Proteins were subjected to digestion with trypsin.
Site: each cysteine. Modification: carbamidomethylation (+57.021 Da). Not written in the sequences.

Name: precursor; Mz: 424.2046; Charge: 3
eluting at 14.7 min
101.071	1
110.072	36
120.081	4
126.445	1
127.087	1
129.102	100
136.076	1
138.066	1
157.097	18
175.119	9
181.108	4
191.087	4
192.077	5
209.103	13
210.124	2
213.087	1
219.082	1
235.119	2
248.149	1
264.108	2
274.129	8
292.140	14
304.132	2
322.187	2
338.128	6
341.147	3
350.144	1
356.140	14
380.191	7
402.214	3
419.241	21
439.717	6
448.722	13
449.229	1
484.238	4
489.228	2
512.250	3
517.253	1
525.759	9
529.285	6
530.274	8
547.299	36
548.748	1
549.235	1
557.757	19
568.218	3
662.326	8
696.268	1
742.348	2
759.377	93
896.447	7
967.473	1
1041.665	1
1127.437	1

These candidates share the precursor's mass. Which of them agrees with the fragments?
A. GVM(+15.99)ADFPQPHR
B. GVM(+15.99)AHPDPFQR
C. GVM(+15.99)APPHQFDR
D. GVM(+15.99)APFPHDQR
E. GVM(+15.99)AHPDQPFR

Option E: GVM(+15.99)AHPDQPFR. Matched b and y ion counts: 9 for A, 13 for B, 9 for C, 9 for D and 15 for E.

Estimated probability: 99%
Peak assignments: 175.12 [y1], 322.19 [y2], 419.24 [y3], 210.12 [y3^2], 547.30 [y4], 662.33 [y5], 759.38 [y6], 380.19 [y6^2], 448.72 [y7^2], 967.47 [y8], 484.24 [y8^2], 557.76 [y9^2], 157.10 [b2], 304.13 [b3], 548.75 [b10^2], 402.21 [y3-NH3], 529.29 [y4-H2O], 530.27 [y4-NH3], 742.35 [y6-NH3], 439.72 [y7-H2O^2], 525.76 [y9-CH4SO^2], 129.10 [a2], 181.11 [internal-AH-CO], 191.09 [internal-M(+15.99)A-CO], 209.10 [internal-AH], 213.09 [internal-PD], 219.08 [internal-M(+15.99)A], 235.12 [internal-HP], 341.15 [internal-PDQ], 350.14 [internal-HPD], 356.14 [internal-M(+15.99)AH], 101.07 [Q immonium], 110.07 [H immonium], 120.08 [F immonium]